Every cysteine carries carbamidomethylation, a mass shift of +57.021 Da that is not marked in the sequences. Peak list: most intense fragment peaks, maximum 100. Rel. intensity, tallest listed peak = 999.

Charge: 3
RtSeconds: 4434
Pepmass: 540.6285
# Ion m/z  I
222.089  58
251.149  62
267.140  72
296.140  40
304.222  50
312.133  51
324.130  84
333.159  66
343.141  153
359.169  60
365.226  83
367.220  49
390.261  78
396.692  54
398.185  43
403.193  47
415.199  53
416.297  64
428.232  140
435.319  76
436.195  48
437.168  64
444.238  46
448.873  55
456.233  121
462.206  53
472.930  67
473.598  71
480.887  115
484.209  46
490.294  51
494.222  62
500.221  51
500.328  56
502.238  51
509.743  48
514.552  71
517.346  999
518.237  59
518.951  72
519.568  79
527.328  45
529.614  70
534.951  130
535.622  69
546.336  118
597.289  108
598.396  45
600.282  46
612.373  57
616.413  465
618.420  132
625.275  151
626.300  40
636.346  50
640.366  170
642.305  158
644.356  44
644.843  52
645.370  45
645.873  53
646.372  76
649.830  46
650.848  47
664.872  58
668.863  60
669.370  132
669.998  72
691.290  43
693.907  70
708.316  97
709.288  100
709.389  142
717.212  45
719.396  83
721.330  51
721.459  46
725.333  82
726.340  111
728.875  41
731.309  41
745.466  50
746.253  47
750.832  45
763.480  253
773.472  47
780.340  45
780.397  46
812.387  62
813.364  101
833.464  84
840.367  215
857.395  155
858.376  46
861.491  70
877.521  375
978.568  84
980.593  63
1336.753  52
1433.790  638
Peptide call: WPGGMLTNFVTIRK (confidence 0.99)
PTMs: none
Formula: C75H118N20O18S
Observed mass: 1618.864 Da
Annotated peaks: int(PGGM) 343.141; b4 398.185; y3 416.297; y4 517.346; p-17(3+) 534.951; y9(2+) 546.336; y5-18 598.396; y5 616.413; y11(2+) 640.366; b6 642.305; y12(2+) 668.863; b7-18 725.333; b13-17(2+) 728.875; y6-18 745.466; y6 763.480; b8-17 840.367; b8 857.395; y7 877.521; y8 978.568; y12 1336.753; y13 1433.790

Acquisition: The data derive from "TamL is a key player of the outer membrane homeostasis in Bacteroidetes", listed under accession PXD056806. Sample: Flavobacterium johnsoniae. The digesting enzyme was trypsin. The experiment used timsTOF Pro as its mass spectrometer.